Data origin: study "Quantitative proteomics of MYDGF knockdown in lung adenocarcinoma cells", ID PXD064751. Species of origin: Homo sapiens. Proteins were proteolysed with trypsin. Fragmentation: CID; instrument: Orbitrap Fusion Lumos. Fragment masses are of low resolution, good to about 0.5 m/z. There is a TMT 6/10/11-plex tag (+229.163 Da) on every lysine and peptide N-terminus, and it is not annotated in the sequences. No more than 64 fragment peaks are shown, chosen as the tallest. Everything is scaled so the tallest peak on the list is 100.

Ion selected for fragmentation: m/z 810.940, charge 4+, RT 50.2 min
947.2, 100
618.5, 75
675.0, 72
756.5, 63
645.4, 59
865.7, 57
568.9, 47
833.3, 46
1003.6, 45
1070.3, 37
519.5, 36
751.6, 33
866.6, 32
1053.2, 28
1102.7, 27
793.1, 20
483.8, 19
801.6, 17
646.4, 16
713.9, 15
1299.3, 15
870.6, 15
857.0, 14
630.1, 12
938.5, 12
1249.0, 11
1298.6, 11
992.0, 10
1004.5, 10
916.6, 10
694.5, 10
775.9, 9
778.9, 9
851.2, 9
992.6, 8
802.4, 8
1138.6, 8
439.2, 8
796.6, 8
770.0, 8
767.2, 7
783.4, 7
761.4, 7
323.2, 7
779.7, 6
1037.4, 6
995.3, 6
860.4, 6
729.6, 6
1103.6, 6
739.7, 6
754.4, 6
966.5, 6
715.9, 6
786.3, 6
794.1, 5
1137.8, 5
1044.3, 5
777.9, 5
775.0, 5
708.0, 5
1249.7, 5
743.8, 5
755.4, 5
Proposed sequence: GSTTATFAAVVLYVENERWDGVPFILR (0.99)
Chemical formula: C147[13C]4H231N36[15N]O42
Explained intensity: 70%
Bonds covered: 14 of 26
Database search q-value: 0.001
Peak labels:
947.2, 100 "y15^2+"
618.5, 75 "b11^2+"
675.0, 72 "b12^2+"
756.5, 63 "b13^2+"
645.4, 59 "y5"
865.7, 57 "y14^2+ or y22^3+"
568.9, 47 "b10^2+"
833.3, 46 "?"
1003.6, 45 "y16^2+"
1070.3, 37 "b18^2+"
519.5, 36 "b9^2+"
751.6, 33 "y12^2+"
866.6, 32 "?"
1053.2, 28 "y17^2+"
1102.7, 27 "y9 or y18^2+"
793.1, 20 "?"
483.8, 19 "b8^2+"
801.6, 17 "y7"
646.4, 16 "y5 iso1"
713.9, 15 "?"
1299.3, 15 "?"
870.6, 15 "b15^2+"
857.0, 14 "?"
630.1, 12 "y10^2+"
938.5, 12 "?"
1249.0, 11 "b21^2+"
1298.6, 11 "b22^2+"
992.0, 10 "b17^2+"
1004.5, 10 "?"
916.6, 10 "y8"
694.5, 10 "y11^2+"
775.9, 9 "?"
778.9, 9 "?"
851.2, 9 "?"
992.6, 8 "?"
802.4, 8 "y7 iso1"
1138.6, 8 "?"
439.2, 8 "?"
796.6, 8 "?"
770.0, 8 "?"
767.2, 7 "?"
783.4, 7 "?"
761.4, 7 "?"
323.2, 7 "y5^2+"
779.7, 6 "?"
1037.4, 6 "b9"
995.3, 6 "?"
860.4, 6 "?"
729.6, 6 "?"
1103.6, 6 "?"
739.7, 6 "?"
754.4, 6 "?"
966.5, 6 "b8"
715.9, 6 "?"
786.3, 6 "?"
794.1, 5 "?"
1137.8, 5 "?"
1044.3, 5 "?"
777.9, 5 "?"
775.0, 5 "?"
708.0, 5 "?"
1249.7, 5 "?"
743.8, 5 "?"
755.4, 5 "?"